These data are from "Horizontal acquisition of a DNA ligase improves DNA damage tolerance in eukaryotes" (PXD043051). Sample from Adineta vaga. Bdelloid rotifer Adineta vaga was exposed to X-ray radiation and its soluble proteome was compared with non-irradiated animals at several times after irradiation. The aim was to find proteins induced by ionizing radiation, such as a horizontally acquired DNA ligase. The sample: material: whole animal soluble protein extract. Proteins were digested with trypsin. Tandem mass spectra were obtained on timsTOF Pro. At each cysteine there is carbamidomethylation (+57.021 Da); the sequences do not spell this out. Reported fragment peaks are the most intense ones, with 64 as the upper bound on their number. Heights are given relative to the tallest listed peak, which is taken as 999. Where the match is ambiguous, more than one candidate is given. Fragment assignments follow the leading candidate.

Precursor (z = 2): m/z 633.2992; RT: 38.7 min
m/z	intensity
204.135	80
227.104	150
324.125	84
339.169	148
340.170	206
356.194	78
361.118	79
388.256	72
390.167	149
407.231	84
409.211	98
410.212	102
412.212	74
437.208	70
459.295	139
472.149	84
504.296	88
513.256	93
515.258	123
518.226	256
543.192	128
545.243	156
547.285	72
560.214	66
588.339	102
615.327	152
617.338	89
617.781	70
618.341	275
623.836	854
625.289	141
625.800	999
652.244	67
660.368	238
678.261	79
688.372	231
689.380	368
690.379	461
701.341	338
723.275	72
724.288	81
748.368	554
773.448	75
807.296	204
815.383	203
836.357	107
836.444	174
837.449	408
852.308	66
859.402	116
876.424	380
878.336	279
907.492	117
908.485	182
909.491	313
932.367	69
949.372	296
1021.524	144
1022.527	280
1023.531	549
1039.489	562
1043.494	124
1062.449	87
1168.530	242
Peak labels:
m/z 204.135: y2
m/z 227.104: b2
m/z 361.118: internal-CEA
m/z 388.256: y4
m/z 390.167: b3
m/z 459.295: y5
m/z 518.226: b4
m/z 588.339: y6
m/z 678.261: b5
m/z 748.368: y7
m/z 807.296: b6
m/z 859.402: y8-NH3
m/z 876.424: y8
m/z 878.336: b7
m/z 949.372: b8
m/z 1039.489: y9
m/z 1062.449: b9
m/z 1168.530: y10
Putative peptide: PEYQCEAAIGK (prob. 99%)
PTMs: only the fixed ones; Elemental formula: C54H84N14O19S; Precursor mass error: +6.4 ppm; Share of listed intensity explained: 30%; Backbone bonds with an ion: 9 of 10; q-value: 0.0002; Precursor neutral mass: 1264.584 Da; Termini: one end was not made by the enzyme; Residues whose order the peaks leave open: G10-K11